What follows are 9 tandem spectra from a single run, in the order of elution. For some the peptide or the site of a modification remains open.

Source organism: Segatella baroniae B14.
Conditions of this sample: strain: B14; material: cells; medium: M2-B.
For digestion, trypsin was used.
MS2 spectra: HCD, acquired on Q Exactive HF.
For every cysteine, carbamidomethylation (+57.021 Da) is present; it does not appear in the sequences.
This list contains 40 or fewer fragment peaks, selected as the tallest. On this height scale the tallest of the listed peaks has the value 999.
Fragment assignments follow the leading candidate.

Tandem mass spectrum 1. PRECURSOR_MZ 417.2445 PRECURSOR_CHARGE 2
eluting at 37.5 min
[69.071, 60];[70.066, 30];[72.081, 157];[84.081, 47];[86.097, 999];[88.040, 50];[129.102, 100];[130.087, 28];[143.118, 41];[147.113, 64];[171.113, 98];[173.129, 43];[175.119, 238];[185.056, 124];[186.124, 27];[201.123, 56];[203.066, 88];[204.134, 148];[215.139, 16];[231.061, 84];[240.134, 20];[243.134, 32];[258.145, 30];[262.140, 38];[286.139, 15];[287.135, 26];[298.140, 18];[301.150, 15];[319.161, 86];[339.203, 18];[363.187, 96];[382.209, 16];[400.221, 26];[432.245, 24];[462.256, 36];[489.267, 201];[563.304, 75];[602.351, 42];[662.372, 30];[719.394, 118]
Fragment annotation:
147.113 y1 +K
262.140 y2 +D
363.187 y3 +T
462.256 y4 +V
563.304 y5 +T
662.372 y6 +V
719.394 y7 +G
171.113 b2 +IG
129.102 y1-H2O
130.087 y1-NH3
143.118 a2
173.129 internal-VT-CO
201.123 internal-VT
240.134 internal-GVT-H2O
258.145 internal-GVT
72.081 immonium V
84.081 immonium K-NH3
86.097 immonium L/I
88.040 immonium D
Assignment: IGVTVTDK at M+1 - very strong, 99%
Chemical formula: C36H65N9O13 | Protein's organism: Segatella baroniae

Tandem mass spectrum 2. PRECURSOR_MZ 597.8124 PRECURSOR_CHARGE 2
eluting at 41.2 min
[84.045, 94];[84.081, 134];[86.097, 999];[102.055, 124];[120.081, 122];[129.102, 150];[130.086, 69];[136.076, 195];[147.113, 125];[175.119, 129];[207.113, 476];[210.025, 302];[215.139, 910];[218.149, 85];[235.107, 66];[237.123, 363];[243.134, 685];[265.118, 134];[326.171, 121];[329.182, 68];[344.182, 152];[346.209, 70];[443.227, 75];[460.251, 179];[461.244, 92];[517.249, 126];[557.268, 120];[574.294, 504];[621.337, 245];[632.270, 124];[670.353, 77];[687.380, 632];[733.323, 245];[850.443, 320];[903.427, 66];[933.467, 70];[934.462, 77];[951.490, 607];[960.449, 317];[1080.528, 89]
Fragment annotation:
147.113 y1 +K
218.149 y2 +A
346.209 y3 +Q
460.251 y4 +N
574.294 y5 +N
687.380 y6 +L
850.443 y7 +Y
951.490 y8 +T
1080.528 y9 +E
243.134 b2 +LE
344.182 b3 +T
129.102 y1-H2O
130.086 y1-NH3
329.182 y3-NH3
443.227 y4-NH3
557.268 y5-NH3
670.353 y6-NH3
934.462 y8-NH3
326.171 b3-H2O
215.139 a2
237.123 internal-TY-CO
265.118 internal-TY
84.045 immonium E-H2O
84.081 immonium K-NH3
86.097 immonium L/I
102.055 immonium E
136.076 immonium Y
Assignment: LETYLNNQAK at M+1 - very strong, 99%
Chemical formula: C52H84N14O18 | Protein's organism: Segatella baroniae

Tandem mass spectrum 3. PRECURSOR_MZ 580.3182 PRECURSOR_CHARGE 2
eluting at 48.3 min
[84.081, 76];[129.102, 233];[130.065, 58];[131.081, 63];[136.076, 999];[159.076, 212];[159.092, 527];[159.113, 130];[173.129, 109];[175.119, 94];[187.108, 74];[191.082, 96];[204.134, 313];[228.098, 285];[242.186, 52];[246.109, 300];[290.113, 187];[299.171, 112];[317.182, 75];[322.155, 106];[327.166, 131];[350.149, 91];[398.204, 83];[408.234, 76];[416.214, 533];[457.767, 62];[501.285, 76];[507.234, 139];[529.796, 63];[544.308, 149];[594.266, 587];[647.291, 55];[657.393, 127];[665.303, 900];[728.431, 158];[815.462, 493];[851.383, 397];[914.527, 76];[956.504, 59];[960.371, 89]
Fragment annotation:
204.134 y2 +GK
416.214 y4 +PD
544.308 y5 +K
657.393 y6 +L
728.431 y7 +A
815.462 y8 +S
408.234 y8++
914.527 y9 +V
457.767 y9++
501.285 y10++ +S
529.796 y11++ +G
159.076 b2 +TG
246.109 b3 +S
956.504 b10
129.102 y1-H2O
187.108 y2-NH3
398.204 y4-H2O
228.098 b3-H2O
327.166 b4-H2O
131.081 a2
84.081 immonium K-NH3
Assignment: TGSVSALKPDGK - very strong, 99%
Chemical formula: C49H86N14O18 | Mass error: -2.2 ppm | Protein's organism: Segatella baroniae

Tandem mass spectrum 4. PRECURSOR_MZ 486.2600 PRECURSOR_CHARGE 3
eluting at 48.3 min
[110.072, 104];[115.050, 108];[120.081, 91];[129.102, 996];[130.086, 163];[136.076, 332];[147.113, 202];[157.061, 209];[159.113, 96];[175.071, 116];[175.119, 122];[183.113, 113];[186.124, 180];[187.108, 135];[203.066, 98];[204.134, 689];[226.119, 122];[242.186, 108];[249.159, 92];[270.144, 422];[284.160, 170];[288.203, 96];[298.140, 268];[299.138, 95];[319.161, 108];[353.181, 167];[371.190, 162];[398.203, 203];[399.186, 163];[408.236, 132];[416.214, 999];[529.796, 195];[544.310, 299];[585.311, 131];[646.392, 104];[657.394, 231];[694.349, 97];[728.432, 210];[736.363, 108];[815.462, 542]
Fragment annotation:
147.113 y1 +K
204.134 y2 +G
319.161 y3 +D
416.214 y4 +P
544.310 y5 +K
657.394 y6 +L
728.432 y7 +A
815.462 y8 +S
408.236 y8++
529.796 y11++ +GSV
203.066 b2 +SD
399.186 b4 +LT(-18.01)
129.102 y1-H2O
130.086 y1-NH3
186.124 y2-H2O
187.108 y2-NH3
398.203 y4-H2O
298.140 b3-H2O
175.071 a2
371.190 a4
242.186 internal-LK
Assignment: SDLT(-18.01)GSVSALKPDGK - moderate, 65% or SD(-18.01)LTGSVSALKPDGK - very weak, 10% or S(-18.01)DLTGSVSALKPDGK - very weak, 5%
The doubt is over which residue is modified.

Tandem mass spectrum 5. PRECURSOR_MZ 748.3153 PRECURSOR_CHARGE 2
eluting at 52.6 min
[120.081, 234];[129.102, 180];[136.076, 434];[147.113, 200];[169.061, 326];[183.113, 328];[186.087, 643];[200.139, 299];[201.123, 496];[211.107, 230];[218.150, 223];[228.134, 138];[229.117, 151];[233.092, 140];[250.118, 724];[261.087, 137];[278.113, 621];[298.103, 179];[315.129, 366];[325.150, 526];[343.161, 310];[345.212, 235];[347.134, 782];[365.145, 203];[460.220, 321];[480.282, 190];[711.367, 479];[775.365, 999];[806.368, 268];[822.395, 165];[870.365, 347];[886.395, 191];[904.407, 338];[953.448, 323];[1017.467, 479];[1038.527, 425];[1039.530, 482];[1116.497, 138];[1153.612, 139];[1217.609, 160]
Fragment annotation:
147.113 y1 +K
870.365 y7
186.087 b2 +GQ
315.129 b3 +E
129.102 y1-H2O
806.368 y7-CH4SO
1116.497 y9-CH4SO
169.061 b2-NH3
298.103 b3-NH3
120.081 immonium F
136.076 immonium Y
Assignment: GQEYFGQEM(+15.99)FDK at M+1 - moderate, 70%

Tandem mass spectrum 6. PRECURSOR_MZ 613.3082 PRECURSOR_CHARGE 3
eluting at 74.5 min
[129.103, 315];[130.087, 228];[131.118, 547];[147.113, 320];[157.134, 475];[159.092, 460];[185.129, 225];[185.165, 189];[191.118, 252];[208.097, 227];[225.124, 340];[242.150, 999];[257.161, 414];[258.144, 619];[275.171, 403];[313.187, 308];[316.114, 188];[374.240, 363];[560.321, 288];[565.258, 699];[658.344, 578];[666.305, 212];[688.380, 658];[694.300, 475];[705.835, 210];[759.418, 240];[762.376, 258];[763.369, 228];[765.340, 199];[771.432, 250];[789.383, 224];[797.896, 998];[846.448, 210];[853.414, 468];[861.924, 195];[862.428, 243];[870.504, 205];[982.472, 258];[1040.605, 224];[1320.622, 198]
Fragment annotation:
147.113 y1 +K
275.171 y2 +Q
374.240 y3 +V
560.321 y4 +W
688.380 y6 +GA
759.418 y7 +A
846.448 y8 +S
763.369 y14++
242.150 b2 +IQ
313.187 b3 +A
565.258 b5 +LD(+23.96)
694.300 b6 +E
765.340 b7 +A
129.103 y1-H2O
130.087 y1-NH3
257.161 y2-H2O
258.144 y2-NH3
225.124 b2-NH3
666.305 a6
157.134 internal-AL-CO
185.129 internal-AL
159.092 immonium W
Assignment: IQALDEALNSAGAWVQK + an aluminium ion in place of three protons (+23.958 Da) (site open) - strong, 90%
Protein's organism: Segatella baroniae

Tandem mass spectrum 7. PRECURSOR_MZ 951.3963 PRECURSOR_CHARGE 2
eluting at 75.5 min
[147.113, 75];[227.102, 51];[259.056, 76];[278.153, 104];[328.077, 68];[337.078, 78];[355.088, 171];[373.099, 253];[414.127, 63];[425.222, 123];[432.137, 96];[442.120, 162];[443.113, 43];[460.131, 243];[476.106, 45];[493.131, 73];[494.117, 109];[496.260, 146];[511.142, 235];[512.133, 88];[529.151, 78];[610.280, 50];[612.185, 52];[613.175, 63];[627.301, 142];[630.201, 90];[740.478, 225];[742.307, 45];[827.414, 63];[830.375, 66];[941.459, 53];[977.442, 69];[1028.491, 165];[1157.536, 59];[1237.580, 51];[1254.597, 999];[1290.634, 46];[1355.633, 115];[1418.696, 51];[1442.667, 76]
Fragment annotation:
147.113 y1 +K
278.153 y2 +M
425.222 y3 +F
496.260 y4 +A
627.301 y5 +M
827.414 y7 +SL
941.459 y8 +N
1028.491 y9 +S
1157.536 y10 +E
1254.597 y11 +P
1355.633 y12 +T
1442.667 y13 +S
259.056 b2 +(+27.99)-DD
373.099 b3 +N
460.131 b4 +S
355.088 b3-H2O
442.120 b4-H2O
529.151 b5-H2O
630.201 b6-H2O
432.137 a4
227.102 internal-PE
Assignment: (+27.99)-DDNSSTPESNSLMAFMK - moderate, 80%

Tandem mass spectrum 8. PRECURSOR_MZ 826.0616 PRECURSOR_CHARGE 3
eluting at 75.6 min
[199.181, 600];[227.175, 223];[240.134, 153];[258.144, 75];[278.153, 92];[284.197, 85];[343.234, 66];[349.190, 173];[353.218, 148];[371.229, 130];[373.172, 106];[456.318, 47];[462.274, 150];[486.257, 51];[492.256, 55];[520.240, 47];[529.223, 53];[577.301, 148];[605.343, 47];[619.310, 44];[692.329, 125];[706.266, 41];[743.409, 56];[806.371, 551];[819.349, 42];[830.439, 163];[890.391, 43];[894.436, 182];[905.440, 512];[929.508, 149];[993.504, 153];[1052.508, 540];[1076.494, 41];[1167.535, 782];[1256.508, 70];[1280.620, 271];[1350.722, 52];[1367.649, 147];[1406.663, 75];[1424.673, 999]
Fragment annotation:
492.256 y4
605.343 y5 +I
894.436 y8 +SSD
993.504 y9 +V
1256.508 b12
743.409 y7-CH4SO
830.439 y8-CH4SO
929.508 y9-CH4SO
Assignment: AAATESFGYNEDLIVSSDIIGM(+15.99)R at M+1 - weak, 60%

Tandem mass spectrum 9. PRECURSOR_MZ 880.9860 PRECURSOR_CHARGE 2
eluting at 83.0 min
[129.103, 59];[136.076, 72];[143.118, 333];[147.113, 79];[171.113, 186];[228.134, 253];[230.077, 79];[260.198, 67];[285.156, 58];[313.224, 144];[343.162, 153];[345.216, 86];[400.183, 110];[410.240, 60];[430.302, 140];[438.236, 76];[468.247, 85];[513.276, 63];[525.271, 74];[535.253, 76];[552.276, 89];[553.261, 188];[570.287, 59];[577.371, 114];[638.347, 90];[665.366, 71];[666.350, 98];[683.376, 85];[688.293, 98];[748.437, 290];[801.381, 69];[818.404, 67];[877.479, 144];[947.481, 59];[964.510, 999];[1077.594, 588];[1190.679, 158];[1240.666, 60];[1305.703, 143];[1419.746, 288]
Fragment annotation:
147.113 y1 +K
260.198 y2 +I
430.302 y4 +GL
577.371 y5 +F
748.437 y7 +GN
877.479 y8 +E
964.510 y9 +S
1077.594 y10 +I
1190.679 y11 +L
1305.703 y12 +D
1419.746 y13 +N
171.113 b2 +GL
228.134 b3 +G
570.287 b6 +IND
683.376 b7 +L
129.103 y1-H2O
947.481 y9-NH3
438.236 b5-NH3
552.276 b6-H2O
553.261 b6-NH3
665.366 b7-H2O
666.350 b7-NH3
143.118 a2
230.077 internal-ND
285.156 internal-GIN
343.162 internal-IND
400.183 internal-GIND
Assignment: GLGINDLISEGNFGLIK at M+1 - very strong, 99%
Chemical formula: C79H130N20O25 | Protein's organism: Segatella baroniae